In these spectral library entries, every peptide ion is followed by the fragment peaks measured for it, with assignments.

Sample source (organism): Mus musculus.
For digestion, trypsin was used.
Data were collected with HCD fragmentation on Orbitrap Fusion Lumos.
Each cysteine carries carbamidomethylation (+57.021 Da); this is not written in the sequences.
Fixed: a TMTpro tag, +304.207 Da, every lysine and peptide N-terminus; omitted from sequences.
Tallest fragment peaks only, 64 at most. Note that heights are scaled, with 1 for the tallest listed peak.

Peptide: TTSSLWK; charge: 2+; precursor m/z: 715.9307
moz = 110.071; h = 0.49
moz = 120.081; h = 0.09
moz = 149.121; h = 0.08
moz = 149.130; h = 0.14
moz = 149.139; h = 0.21
moz = 149.149; h = 0.41
moz = 149.159; h = 0.22
moz = 149.168; h = 0.13
moz = 149.178; h = 0.06
moz = 149.186; h = 0.07
moz = 175.119; h = 0.18
moz = 178.053; h = 0.06
moz = 178.254; h = 0.11
moz = 178.264; h = 0.30
moz = 210.026; h = 0.15
moz = 230.171; h = 0.80
moz = 232.177; h = 0.13
moz = 274.188; h = 0.12
moz = 294.693; h = 0.12
moz = 305.215; h = 0.55; assignment = cleaved tag
moz = 323.225; h = 1.00
moz = 323.246; h = 0.08
moz = 348.257; h = 0.07
moz = 365.227; h = 0.10
moz = 378.269; h = 0.06; assignment = a1
moz = 381.213; h = 0.10
moz = 388.289; h = 0.15
moz = 390.304; h = 0.08
moz = 392.246; h = 0.06
moz = 406.262; h = 0.19; assignment = b1
moz = 409.723; h = 0.09
moz = 418.302; h = 0.10
moz = 426.215; h = 0.07
moz = 433.275; h = 0.10
moz = 451.320; h = 0.77; assignment = y1
moz = 546.357; h = 0.08
moz = 570.335; h = 0.10
moz = 576.331; h = 0.06; assignment = b3-H2O
moz = 588.382; h = 0.12
moz = 594.344; h = 0.12; assignment = b3
moz = 614.258; h = 0.06
moz = 637.401; h = 0.25; assignment = y2
moz = 681.375; h = 0.28; assignment = b4
moz = 683.704; h = 0.08
moz = 683.922; h = 0.09
moz = 750.486; h = 0.09; assignment = y3
moz = 766.464; h = 0.08; assignment = a5
moz = 776.448; h = 0.11; assignment = b5-H2O
moz = 794.458; h = 0.29; assignment = b5
moz = 816.956; h = 0.08
moz = 821.492; h = 0.06
moz = 876.496; h = 0.08
moz = 924.548; h = 0.08; assignment = y5
moz = 952.539; h = 0.07; assignment = a6
moz = 956.010; h = 0.06
moz = 980.537; h = 0.14; assignment = b6
moz = 1025.599; h = 0.06; assignment = y6
moz = 1126.646; h = 0.11
moz = 1201.690; h = 0.13
moz = 1270.725; h = 0.31
moz = 1272.727; h = 0.21
moz = 1273.737; h = 0.26
moz = 1274.741; h = 0.33
moz = 1275.747; h = 0.36
ID confidence: 99%

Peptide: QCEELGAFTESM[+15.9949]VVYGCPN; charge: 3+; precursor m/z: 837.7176
moz = 100.661; h = 0.01
moz = 102.055; h = 0.02; assignment = E immonium
moz = 120.081; h = 0.05; assignment = F immonium
moz = 136.076; h = 0.03; assignment = Y immonium
moz = 171.077; h = 0.01
moz = 178.260; h = 0.07
moz = 212.103; h = 0.02; assignment = y2-H2O
moz = 213.087; h = 0.18; assignment = y2-NH3
moz = 221.092; h = 0.01; assignment = int YG
moz = 224.140; h = 0.10
moz = 230.114; h = 1.00; assignment = y2
moz = 230.170; h = 0.03
moz = 231.098; h = 0.01; assignment = int TE
moz = 237.160; h = 0.02
moz = 238.119; h = 0.02
moz = 242.150; h = 0.02; assignment = int LGA
moz = 252.135; h = 0.03
moz = 305.215; h = 0.02; assignment = cleaved tag
moz = 318.127; h = 0.02
moz = 351.203; h = 0.04
moz = 353.129; h = 0.02
moz = 361.677; h = 0.02
moz = 381.123; h = 0.03; assignment = int YGC
moz = 390.146; h = 0.04; assignment = y3
moz = 417.194; h = 0.02
moz = 426.200; h = 0.03
moz = 433.274; h = 0.10; assignment = b1
moz = 470.263; h = 0.01
moz = 482.740; h = 0.03
moz = 511.251; h = 0.08
moz = 546.770; h = 0.05
moz = 571.306; h = 0.02
moz = 593.305; h = 0.05; assignment = b2
moz = 599.305; h = 0.02
moz = 670.827; h = 0.02
moz = 671.331; h = 0.02
moz = 694.355; h = 0.02; assignment = a3
moz = 722.347; h = 0.08; assignment = b3
moz = 726.343; h = 0.02
moz = 746.373; h = 0.01
moz = 823.395; h = 0.03; assignment = a4
moz = 846.436; h = 0.02
moz = 846.916; h = 0.09
moz = 850.386; h = 0.01
moz = 851.391; h = 0.20; assignment = b4
moz = 855.922; h = 0.22
moz = 896.451; h = 0.05
moz = 896.951; h = 0.06
moz = 905.456; h = 0.52
moz = 919.453; h = 0.07
moz = 936.476; h = 0.02; assignment = a5
moz = 964.476; h = 0.10; assignment = b5
moz = 987.491; h = 0.02
moz = 1000.986; h = 0.02
moz = 1021.494; h = 0.09; assignment = b6
moz = 1029.497; h = 0.01
moz = 1029.998; h = 0.03
moz = 1064.531; h = 0.02
moz = 1092.533; h = 0.15; assignment = b7
moz = 1239.604; h = 0.06; assignment = b8
moz = 1340.647; h = 0.02; assignment = b9
moz = 1451.679; h = 0.02; assignment = b10-H2O
moz = 1469.696; h = 0.05; assignment = b10
moz = 1653.798; h = 0.02
ID confidence: 90%